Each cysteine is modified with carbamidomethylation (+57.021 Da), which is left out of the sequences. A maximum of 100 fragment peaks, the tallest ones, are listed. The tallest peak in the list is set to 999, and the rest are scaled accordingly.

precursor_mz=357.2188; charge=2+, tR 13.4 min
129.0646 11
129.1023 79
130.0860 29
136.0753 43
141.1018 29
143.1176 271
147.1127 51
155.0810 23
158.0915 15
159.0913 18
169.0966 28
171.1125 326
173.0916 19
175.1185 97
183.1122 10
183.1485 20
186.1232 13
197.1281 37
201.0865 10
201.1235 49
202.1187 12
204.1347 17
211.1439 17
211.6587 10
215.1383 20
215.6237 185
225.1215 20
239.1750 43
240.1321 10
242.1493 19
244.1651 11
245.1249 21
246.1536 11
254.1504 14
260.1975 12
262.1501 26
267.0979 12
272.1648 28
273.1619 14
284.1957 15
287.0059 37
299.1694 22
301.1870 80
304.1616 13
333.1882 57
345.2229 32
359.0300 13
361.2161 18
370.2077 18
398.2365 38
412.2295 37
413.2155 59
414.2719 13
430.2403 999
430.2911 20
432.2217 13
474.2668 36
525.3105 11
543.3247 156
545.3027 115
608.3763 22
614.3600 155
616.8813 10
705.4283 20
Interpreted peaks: 175.12 y1+; 262.15 y2+; 333.19 y3+; 430.24 y4+; 215.62 y4++; 543.32 y5+; 272.16 y5++; 614.36 y6+; 171.11 b2+; 284.20 b3+; 158.09 y1-NH3+; 245.12 y2-NH3+; 412.23 y4-H2O+; 413.22 y4-NH3+; 525.31 y5-H2O+; 299.17 y6-NH3++; 143.12 a2+; 141.10 int(PA-CO); 169.10 int(PA); 183.15 int(IP-CO); 211.14 int(IP)
Putative peptide: VAIPASR
Reliability: confident
Theoretical neutral mass: 712.4232 Da; Error: -0.2 ppm; Share of listed intensity explained: 70%; Cleavages seen: 6 of 6; Observed mass: 712.423 Da; Specificity: one end was not made by the enzyme

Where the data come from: In terms of species, the sample is from Arabidopsis thaliana. Experimental condition: strain: Col-0; genotype: wild type; material: thylakoid grana fraction. Proteolysis: trypsin. Peptides were fragmented with HCD and the spectra were recorded on Q Exactive.